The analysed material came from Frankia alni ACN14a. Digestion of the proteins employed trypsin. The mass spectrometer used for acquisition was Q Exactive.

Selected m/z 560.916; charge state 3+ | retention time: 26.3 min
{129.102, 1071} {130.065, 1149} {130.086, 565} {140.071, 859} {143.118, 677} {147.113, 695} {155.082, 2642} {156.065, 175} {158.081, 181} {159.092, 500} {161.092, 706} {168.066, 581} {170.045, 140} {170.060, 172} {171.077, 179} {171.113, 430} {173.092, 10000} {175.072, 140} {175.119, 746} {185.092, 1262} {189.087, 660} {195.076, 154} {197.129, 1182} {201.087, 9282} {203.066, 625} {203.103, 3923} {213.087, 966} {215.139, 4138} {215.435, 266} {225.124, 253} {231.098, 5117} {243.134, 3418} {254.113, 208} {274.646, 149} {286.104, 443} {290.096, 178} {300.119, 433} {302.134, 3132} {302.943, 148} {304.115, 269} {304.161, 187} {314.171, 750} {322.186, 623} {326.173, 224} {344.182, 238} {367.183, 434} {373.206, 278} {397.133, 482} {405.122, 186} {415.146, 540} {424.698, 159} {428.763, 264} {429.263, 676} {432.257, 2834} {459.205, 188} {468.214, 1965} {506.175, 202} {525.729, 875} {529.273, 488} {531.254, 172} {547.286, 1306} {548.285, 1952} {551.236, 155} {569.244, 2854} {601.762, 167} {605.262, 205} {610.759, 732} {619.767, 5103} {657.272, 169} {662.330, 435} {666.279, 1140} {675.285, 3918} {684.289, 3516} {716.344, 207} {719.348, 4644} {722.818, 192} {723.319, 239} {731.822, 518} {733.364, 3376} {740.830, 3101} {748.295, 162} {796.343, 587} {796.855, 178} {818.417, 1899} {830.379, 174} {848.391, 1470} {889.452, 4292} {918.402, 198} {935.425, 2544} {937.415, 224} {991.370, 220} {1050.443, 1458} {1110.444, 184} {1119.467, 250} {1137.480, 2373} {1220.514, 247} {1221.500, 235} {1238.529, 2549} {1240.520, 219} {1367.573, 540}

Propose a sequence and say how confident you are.
AEIETSDSDWDREK (prob. 99%)

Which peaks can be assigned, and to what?
* 129.102 = y1-H2O
* 130.086 = y1-NH3
* 147.113 = y1
* 159.092 = immonium W
* 161.092 = internal-TS-CO
* 171.077 = internal-TS-H2O
* 173.092 = a2
* 175.072 = internal-SD-CO
* 189.087 = internal-TS
* 201.087 = b2
* 203.066 = internal-SD
* 203.103 = internal-ET-CO
* 213.087 = internal-ET-H2O
* 215.139 = internal-EI-CO
* 225.124 = internal-EI-H2O
* 231.098 = internal-ET
* 243.134 = internal-EI
* 286.104 = internal-TSD-H2O
* 290.096 = internal-SDS
* 304.115 = internal-TSD
* 314.171 = b3
* 326.173 = internal-IET-H2O
* 344.182 = internal-IET
* 367.183 = y5^2+
* 405.122 = internal-SDSD
* 424.698 = y6^2+
* 432.257 = y3
* 459.205 = y7-H2O^2+
* 468.214 = y7^2+
* 525.729 = y8^2+
* 529.273 = y4-H2O
* 547.286 = y4
* 569.244 = y9^2+
* 610.759 = y10-H2O^2+
* 619.767 = y10^2+
* 675.285 = y11-H2O^2+
* 684.289 = y11^2+
* 731.822 = y12-H2O^2+
* 733.364 = y5
* 740.830 = y12^2+
* 796.343 = y13-H2O^2+
* 830.379 = y6-H2O
* 848.391 = y6
* 918.402 = y7-NH3
* 935.425 = y7
* 1050.443 = y8
* 1119.467 = y9-H2O
* 1137.480 = y9
* 1220.514 = y10-H2O
* 1221.500 = y10-NH3
* 1238.529 = y10
* 1367.573 = y11

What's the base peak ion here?
m/z: 173.092 | Ion: a2 | Description: the first 2 residues (AE), charge 1+, minus CO

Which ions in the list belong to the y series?
y1, y3, y4, y5, y6, y7, y8, y9, y10, y11 and y12.

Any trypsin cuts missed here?
1 missed, following R12.